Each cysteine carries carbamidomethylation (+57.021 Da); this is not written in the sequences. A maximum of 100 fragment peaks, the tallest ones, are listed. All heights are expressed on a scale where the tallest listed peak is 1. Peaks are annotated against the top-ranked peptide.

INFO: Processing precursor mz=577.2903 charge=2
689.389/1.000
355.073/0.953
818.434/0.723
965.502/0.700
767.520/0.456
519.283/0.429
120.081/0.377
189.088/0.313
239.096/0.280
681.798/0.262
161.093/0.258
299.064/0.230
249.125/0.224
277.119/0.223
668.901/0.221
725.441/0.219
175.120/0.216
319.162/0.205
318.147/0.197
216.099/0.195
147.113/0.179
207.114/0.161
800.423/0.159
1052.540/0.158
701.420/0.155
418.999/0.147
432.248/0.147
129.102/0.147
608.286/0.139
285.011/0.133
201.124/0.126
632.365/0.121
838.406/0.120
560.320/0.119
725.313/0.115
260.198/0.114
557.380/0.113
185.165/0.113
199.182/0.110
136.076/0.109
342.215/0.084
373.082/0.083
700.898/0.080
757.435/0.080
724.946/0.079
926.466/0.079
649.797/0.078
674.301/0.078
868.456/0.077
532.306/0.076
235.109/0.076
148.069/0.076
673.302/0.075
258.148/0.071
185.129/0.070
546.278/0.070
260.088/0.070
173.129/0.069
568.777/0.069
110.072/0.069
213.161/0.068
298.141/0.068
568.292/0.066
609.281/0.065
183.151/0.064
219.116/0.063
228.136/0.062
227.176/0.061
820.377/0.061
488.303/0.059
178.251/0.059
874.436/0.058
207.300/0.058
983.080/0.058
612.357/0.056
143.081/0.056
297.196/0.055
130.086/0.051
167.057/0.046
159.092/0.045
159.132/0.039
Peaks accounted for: F immonium (120.081), y1-H2O (129.102), y1-NH3 (130.086), y1 (147.113), a2 (161.093), b2 (189.088), GIS internal (258.148), b3-H2O (318.147), y3 (319.162), y4 (432.248), y5 (519.283), parent-H2O^2 (568.292), parent-NH3^2 (568.777), y6 (632.365), y7 (689.389), y8-H2O (800.423), y8 (818.434), b9-H2O (874.436), y9 (965.502), y10 (1052.540)
Rank 1: TSFEGISIGDK (prob. 99%)
Calculated mass: 1152.5663 Da; Error: -0.2 ppm; Intensity explained: 41%; Protein: rRNA biogenesis protein RRP5 (let-716, Q18038); Taxon: Caenorhabditis elegans; Precursor neutral mass: 1152.566 Da

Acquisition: The biological source of the sample is Caenorhabditis elegans. Digestion: trypsin. Instrument: Orbitrap Fusion Lumos; fragmentation: HCD.